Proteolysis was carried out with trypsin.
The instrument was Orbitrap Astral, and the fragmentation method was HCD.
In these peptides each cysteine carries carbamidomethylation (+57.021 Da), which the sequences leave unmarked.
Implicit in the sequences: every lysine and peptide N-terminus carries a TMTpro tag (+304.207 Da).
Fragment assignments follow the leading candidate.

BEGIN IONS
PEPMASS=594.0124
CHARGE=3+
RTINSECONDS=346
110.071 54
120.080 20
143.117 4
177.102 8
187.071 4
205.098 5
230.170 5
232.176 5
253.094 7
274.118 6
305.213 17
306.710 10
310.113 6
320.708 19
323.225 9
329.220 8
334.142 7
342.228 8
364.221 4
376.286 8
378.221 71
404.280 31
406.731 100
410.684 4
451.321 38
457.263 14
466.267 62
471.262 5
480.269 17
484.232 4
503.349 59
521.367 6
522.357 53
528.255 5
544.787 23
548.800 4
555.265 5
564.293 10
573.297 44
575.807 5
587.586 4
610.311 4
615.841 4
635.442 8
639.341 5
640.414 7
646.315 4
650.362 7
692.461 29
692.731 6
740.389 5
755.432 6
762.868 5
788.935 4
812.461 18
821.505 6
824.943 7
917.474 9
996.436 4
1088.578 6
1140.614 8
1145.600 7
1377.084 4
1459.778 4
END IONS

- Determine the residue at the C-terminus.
  Lysine, K.

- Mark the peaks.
  y1 +K = 451.321; y2 +A = 522.357; y3 +L = 635.442; y4 +G = 692.461; y5 +E = 821.505; y8 +DGF = 1140.614; y9(2+) +H = 639.341; b1 +V = 404.280; b2 +V = 503.349; b3 +H = 640.414; b3(2+) = 320.708; b4 +D = 755.432; b4(2+) = 378.221; b5 +G = 812.461; b5(2+) = 406.731; b6(2+) +F = 480.269; b7 +E = 1088.578; b7(2+) = 544.787; b8 +G = 1145.600; b8(2+) = 573.297; b6-H2O(2+) = 471.262; b8-H2O(2+) = 564.293; a1 = 376.286; GF-CO internal = 177.102; EG internal = 187.071; GF internal = 205.098; HD internal = 253.094; HDG internal = 310.113; GFE internal = 334.142; Imm-H = 110.071; Imm-F = 120.080; whole tag = 305.213

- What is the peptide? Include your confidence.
  VVHDGFEGLAK, 99%

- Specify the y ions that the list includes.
  y1, y2, y3, y4, y5, y8 and y9.

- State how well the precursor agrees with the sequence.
  Theoretical m/z = 594.0131, thus error = -1.3 ppm.